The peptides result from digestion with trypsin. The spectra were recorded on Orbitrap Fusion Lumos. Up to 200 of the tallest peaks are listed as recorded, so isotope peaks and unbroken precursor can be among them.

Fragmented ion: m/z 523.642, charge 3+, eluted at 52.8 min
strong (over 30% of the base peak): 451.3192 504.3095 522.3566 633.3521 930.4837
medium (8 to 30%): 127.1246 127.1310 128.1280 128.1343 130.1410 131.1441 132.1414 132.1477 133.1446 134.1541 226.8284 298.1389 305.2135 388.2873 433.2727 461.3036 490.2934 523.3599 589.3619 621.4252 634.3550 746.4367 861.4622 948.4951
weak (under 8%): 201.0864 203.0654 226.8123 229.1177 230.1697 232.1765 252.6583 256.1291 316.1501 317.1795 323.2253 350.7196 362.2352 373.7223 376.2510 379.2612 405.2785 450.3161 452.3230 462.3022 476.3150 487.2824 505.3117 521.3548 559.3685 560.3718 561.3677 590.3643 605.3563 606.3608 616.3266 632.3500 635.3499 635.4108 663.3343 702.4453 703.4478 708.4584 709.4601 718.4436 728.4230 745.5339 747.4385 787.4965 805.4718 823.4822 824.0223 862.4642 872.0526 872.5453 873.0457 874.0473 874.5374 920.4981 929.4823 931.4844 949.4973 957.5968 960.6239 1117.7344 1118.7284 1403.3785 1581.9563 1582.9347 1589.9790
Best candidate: (tmtpro)-QAELDSVAK(tmtpro) (0.99)
Molecular formula: C56[13C]14H119N13[15N]4O22
Calculated mass: 1567.9067 Da
Backbone bonds with an ion: 7 of 8
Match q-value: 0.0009
Measured neutral mass: 1567.904 Da
Order taken from the database: V7-A8
Peak identities: 127.1246 = reporter, 127.1310 = reporter, 128.1280 = reporter, 128.1343 = reporter, 130.1410 = reporter, 131.1441 = reporter, 132.1414 = reporter, 132.1477 = reporter, 133.1446 = reporter, 134.1541 = reporter, 201.0864 = int. AE, 203.0654 = int. DS, 229.1177 = int. LD, 298.1389 = int. LDS-18, 305.2135 = intact tag, 316.1501 = int. LDS, 405.2785 = a1, 433.2727 = b1, 451.3192 = y1, 452.3230 = y1 isotope, 476.3150 = a2, 487.2824 = b2-17, 504.3095 = b2, 505.3117 = b2 isotope, 605.3563 = a3, 606.3608 = a3 isotope, 616.3266 = b3-17, 621.4252 = y3, 633.3521 = b3, 634.3550 = b3 isotope, 708.4584 = y4, 709.4601 = y4 isotope, 718.4436 = a4, 728.4230 = b4-18, 746.4367 = b4, 747.4385 = b4 isotope, 805.4718 = y5-18, 823.4822 = y5, 861.4622 = b5, 862.4642 = b5 isotope, 920.4981 = a6, 930.4837 = b6-18, 931.4844 = b6-18 isotope, 948.4951 = b6, 949.4973 = b6 isotope